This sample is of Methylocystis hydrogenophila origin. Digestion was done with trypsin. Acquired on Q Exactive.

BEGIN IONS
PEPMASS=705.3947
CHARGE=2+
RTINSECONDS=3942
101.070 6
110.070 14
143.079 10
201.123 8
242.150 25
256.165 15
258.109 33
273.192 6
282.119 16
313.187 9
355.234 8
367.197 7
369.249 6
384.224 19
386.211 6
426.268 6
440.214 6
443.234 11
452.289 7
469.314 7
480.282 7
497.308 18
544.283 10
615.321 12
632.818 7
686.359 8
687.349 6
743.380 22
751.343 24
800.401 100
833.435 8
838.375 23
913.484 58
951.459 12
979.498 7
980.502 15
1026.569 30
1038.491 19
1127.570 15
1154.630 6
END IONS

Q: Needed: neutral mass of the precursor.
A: That works out to 1408.775 Da: (m/z − 1.00728) × 2.

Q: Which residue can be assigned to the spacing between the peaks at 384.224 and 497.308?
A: The step is 113.084; leucine or isoleucine (L/I) has residue mass 113.084 and matches it.

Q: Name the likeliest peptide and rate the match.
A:
- AALQLLGGAATGPGGR 99%

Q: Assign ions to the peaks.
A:
101.070: immonium Q
143.079: b2
242.150: int. LQ
256.165: b3
313.187: int. ALQ
355.234: int. LQL
367.197: b4-NH3
384.224: b4
386.211: y4
426.268: int. ALQL
443.234: y5
469.314: a5
480.282: b5-NH3
497.308: b5
544.283: y6
615.321: y7
686.359: y8
743.380: y9
800.401: y10
913.484: y11
1026.569: y12
1154.630: y13

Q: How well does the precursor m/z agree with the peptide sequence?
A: theoretical_mz=705.3966; error=-2.7 ppm.